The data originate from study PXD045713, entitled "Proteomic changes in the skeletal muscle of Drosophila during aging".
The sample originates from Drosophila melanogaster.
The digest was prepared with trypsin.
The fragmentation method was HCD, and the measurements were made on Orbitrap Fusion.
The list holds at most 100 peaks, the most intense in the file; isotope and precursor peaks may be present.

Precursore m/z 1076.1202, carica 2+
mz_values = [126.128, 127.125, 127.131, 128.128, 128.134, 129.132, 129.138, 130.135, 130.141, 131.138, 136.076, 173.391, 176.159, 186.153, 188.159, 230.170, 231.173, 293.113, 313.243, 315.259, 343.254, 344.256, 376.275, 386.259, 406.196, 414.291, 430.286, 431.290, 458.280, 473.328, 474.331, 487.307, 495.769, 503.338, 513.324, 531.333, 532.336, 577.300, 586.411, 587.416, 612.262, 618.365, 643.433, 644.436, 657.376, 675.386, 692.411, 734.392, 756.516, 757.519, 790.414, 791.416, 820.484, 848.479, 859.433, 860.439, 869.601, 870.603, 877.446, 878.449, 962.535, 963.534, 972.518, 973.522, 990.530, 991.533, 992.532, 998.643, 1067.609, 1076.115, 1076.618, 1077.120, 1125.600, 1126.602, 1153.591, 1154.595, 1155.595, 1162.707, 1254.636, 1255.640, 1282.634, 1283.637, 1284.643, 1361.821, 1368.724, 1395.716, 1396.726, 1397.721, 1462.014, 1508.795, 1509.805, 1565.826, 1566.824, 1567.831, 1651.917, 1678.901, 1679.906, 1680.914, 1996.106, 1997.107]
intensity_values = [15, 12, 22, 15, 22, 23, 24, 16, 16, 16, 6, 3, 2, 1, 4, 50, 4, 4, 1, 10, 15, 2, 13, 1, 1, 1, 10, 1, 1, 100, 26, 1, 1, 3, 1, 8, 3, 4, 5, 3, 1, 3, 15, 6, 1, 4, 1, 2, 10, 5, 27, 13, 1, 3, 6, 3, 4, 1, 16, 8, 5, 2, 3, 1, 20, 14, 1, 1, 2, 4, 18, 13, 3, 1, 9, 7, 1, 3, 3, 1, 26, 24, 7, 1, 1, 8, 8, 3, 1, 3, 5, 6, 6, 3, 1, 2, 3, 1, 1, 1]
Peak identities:
y1 +K[TMT6plex]: 376.275
y2 +P: 473.328
y3 +L: 586.411
y4 +G: 643.433
y5 +L: 756.516
y6 +I: 869.601
y7 +E: 998.643
y10 +SLY: 1361.821
b1 +[TMT6plex]-L: 343.254
b2 +S: 430.286
b3 +T: 531.333
b4 +S: 618.365
b5 +G: 675.386
b6 +D: 790.414
b7 +S: 877.446
b8 +L: 990.530
b9 +Y: 1153.591
b10 +E: 1282.634
b11 +I: 1395.716
b12 +L: 1508.795
b13 +G: 1565.826
b14 +L: 1678.901
b3-H2O: 513.324
b5-H2O: 657.376
b7-H2O: 859.433
b8-H2O: 972.518
a1: 315.259
a3: 503.338
a8: 962.535
a9: 1125.600
a10: 1254.636
precursor-NH3++: 1067.609
precursor++: 1076.115
int. YE: 293.113
int. LYE: 406.196
imm(Y): 136.076
whole tag: 230.170
reporter: 126.128
reporter: 127.125
reporter: 127.131
reporter: 128.128
reporter: 128.134
reporter: 129.132
reporter: 129.138
reporter: 130.135
reporter: 130.141
reporter: 131.138
whole tag M+1: 231.173
b1 M+1: 344.256
b2 M+1: 431.290
y2 M+1: 474.331
b3 M+1: 532.336
y3 M+1: 587.416
y4 M+1: 644.436
y5 M+1: 757.519
b6 M+1: 791.416
b7-H2O M+1: 860.439
y6 M+1: 870.603
b7 M+1: 878.449
a8 M+1: 963.534
b8-H2O M+1: 973.522
b8 M+1: 991.533
b8 M+2: 992.532
a9 M+1: 1126.602
b9 M+1: 1154.595
b9 M+2: 1155.595
a10 M+1: 1255.640
b10 M+1: 1283.637
b10 M+2: 1284.643
b11 M+1: 1396.726
b11 M+2: 1397.721
b12 M+1: 1509.805
b13 M+1: 1566.824
b13 M+2: 1567.831
Plausible peptides:
#1 [TMT6plex]-LSTSGDSLYEILGLPK[TMT6plex] (99%)
PTMs: a TMT 6/10/11-plex tag on the N-terminus and a TMT 6/10/11-plex tag on K16
Formula: C92[13C]8H165N19[15N]2O30
Calculated mass: 2150.2240 Da
Precursor error: +0.8 ppm
Backbone bonds with an ion: 15 of 15
Precursor neutral mass: 2150.226 Da
Stretches of unproven order: none